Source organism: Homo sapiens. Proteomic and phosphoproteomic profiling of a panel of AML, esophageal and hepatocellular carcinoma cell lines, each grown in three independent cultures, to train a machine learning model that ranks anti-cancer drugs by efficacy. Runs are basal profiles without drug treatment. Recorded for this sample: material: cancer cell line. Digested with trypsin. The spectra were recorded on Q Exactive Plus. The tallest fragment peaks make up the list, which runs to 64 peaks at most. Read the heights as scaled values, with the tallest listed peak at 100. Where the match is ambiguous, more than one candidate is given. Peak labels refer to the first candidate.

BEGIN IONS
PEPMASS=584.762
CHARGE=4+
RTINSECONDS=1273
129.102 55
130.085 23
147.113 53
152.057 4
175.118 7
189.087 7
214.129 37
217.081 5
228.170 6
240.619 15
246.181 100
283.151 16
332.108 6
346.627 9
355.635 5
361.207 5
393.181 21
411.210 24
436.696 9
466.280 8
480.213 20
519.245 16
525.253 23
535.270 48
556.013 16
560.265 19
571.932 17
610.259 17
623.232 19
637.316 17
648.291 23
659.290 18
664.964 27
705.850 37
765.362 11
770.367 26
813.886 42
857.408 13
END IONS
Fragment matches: 147.113 y_1, 246.181 y_2, 361.207 y_3, 765.362 y_7, 637.316 y_12++, 705.850 y_13++, 770.367 y_14++, 813.886 y_15++, 857.408 y_16++, 571.932 y_16+++, 214.129 b_2, 623.232 b_5, 355.635 b_6++, 610.259 b_10++, 659.290 b_18+++, 129.102 y_1-H2O, 130.085 y_1-NH3, 228.170 y_2-H2O, 283.151 b_3-H3PO4, 411.210 b_4-H3PO4, 525.253 b_5-H3PO4, 346.627 b_6-H2O++, 560.265 parent-H3PO4++++, 189.087 internal ST, 217.081 internal SE, 332.108 internal SED
Best candidate: RGS(ph)QNSSEHRPPASSTSEDVK (confidence 0.99)
Chemical formula: C89H147N32O40P
Calculated monoisotopic mass: 2335.0190 Da
Matched intensity: 74%
Backbone bonds with an ion: 11 of 20